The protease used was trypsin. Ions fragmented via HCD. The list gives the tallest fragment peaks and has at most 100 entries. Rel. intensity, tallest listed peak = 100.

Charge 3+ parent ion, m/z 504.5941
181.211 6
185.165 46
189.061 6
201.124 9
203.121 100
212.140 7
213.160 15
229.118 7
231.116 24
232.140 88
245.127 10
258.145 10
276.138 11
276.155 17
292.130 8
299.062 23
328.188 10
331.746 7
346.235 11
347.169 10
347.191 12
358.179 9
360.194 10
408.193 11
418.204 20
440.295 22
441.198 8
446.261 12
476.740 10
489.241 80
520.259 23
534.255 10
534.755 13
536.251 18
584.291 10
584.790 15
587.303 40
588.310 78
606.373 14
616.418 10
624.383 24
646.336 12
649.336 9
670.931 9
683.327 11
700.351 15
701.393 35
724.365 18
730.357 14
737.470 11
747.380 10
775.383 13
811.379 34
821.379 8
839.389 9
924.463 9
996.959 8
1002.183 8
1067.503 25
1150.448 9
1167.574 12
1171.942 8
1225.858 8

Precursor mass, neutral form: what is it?
Computed: 1510.760 Da. Method: (m/z − 1.00728) × 3.

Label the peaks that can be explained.
232.140	y2
347.169	y3
418.204	y4
489.241	y5
245.127	y5++
588.310	y6
701.393	y7
276.138	b2
520.259	b4
683.327	b5
811.379	b6
924.463	b7
212.140	b2-CH4SO
747.380	b6-CH4SO
408.193	internal PFY
536.251	internal PFYQ
649.336	internal PFYQI

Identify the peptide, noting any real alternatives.
KM[+15.9949]PFYQIVAADGR - 0.99
Further peaks fit a co-eluting peptide: MVIVDIDHPDVEK, charge 3, m/z 503.93; its peaks: b2 231.116, y2 276.155, y5 587.303, y6 724.365, y7 839.389, y9 1067.503